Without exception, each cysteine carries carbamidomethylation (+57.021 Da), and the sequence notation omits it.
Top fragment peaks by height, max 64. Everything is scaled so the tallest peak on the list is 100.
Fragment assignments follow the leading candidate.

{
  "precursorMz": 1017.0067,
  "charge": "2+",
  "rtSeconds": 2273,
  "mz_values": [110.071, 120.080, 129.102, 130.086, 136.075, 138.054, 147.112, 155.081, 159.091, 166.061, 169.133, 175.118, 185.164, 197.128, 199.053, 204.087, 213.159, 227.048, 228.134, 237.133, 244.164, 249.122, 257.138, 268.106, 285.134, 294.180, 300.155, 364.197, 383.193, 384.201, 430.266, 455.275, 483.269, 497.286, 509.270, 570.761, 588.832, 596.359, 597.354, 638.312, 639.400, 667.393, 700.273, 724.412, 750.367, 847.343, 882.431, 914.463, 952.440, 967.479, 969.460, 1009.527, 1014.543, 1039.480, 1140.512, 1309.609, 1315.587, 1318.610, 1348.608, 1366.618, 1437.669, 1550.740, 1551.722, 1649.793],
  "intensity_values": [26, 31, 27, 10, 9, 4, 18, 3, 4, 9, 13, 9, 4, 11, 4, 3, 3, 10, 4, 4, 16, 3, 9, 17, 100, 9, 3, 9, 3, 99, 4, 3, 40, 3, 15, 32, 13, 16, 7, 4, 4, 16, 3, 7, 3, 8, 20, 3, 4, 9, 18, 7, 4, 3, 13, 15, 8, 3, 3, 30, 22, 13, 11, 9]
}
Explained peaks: 110.071 = imm(H), 120.080 = imm(F), 129.102 = y1-H2O, 130.086 = y1-NH3, 147.112 = y1, 155.081 = int. GP, 185.164 = int. VI-CO, 213.159 = int. VI, 237.133 = int. HV, 249.122 = int. TF, 257.138 = a2, 285.134 = b2, 294.180 = y2, 384.201 = b3, 455.275 = a4, 483.269 = b4, 509.270 = y5, 596.359 = b5, 638.312 = y6, 639.400 = a6, 667.393 = b6, 724.412 = b7, 882.431 = y8, 952.440 = y9-NH3, 969.460 = y9, 1309.609 = y12, 1348.608 = y13-H2O, 1366.618 = y13, 1437.669 = y14, 1550.740 = y15
Interpretation: FHVVIAGPQDSPFEGGTFK
How sure: confident, 99%
Modifications: none; Monoisotopic mass: 2032.0054 Da; Precursor error: -3.2 ppm; Bonds covered: 12 of 18; Species: Homo sapiens; Precursor neutral mass: 2031.999 Da; Residues whose order the peaks leave open: F1-H2, P8-D10, P12-F13, G15-T17

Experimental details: This one is from Homo sapiens. Sample details: run type: fraction series; strain: HCCLM3; material: cells; health: hepatocellular carcinoma; method: Q Exactive, data-dependent LC-MS/MS. Fragmentation used: HCD.